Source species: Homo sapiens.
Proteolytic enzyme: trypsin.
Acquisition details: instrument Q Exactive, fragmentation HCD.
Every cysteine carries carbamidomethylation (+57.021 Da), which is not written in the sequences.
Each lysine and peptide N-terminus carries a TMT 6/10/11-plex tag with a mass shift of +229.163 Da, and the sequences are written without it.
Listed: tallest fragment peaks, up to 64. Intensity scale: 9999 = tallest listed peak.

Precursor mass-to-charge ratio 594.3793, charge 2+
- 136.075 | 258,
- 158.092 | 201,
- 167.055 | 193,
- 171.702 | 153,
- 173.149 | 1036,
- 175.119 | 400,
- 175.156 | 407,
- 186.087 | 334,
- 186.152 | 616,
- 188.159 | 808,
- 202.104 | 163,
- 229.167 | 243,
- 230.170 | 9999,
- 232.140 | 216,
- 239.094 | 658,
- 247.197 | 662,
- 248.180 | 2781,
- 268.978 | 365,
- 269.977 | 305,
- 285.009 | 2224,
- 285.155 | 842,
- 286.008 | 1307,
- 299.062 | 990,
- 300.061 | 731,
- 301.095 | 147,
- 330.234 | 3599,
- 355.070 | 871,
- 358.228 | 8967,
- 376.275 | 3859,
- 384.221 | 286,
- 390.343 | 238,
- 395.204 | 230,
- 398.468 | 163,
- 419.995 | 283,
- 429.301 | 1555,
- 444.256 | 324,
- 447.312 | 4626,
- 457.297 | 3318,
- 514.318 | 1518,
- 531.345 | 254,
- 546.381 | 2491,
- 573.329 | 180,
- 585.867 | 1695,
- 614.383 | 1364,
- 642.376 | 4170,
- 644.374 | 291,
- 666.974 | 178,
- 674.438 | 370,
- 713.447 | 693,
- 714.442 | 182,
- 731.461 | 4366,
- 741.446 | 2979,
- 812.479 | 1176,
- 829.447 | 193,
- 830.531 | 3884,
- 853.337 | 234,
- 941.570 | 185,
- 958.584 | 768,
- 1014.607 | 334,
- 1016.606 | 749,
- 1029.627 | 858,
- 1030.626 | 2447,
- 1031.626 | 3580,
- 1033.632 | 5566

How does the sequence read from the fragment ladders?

Precursor neutral mass is 1186.744 Da (m/z 594.3793, charge state 2+).

Starting from water plus a proton (19.018), the y series reads from the C-terminus:
y1 376.275: +357.257 = K(+229.16)
y2 447.312: +71.037 = A
y3 546.381: +99.069 = V
y4 674.438: +128.057 = Q
y5 731.461: +57.023 = G
y6 830.531: +99.070 = V
What is left from the last y ion to MH+: 357.22 = Q with the terminal +229.16

Start at 1.007 (a proton) and follow the b series from the N-terminus:
b1 358.228: +357.221 = Q with the terminal +229.16
b2 457.297: +99.069 = V
b3 514.318: +57.021 = G
b4 642.376: +128.058 = Q
b5 741.446: +99.070 = V
b6 812.479: +71.033 = A
Last b -> MH+ - H2O (whole peptide): 357.26 = K(+229.16)

The peptide QVGQVAK is the match, with a theoretical mass of 1186.744 Da.

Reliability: confident
Interpreted peaks: 158.092 (internal GQ-CO), 186.087 (internal GQ), 230.170 (tag ion), 285.155 (internal VGQ), 330.234 (a1), 358.228 (b1), 376.275 (y1), 384.221 (internal VGQV), 429.301 (a2), 447.312 (y2), 457.297 (b2), 514.318 (b3), 546.381 (y3), 585.867 (prec-NH3^2), 614.383 (a4), 642.376 (b4), 674.438 (y4), 713.447 (a5), 731.461 (y5), 741.446 (b5), 812.479 (b6), 830.531 (y6)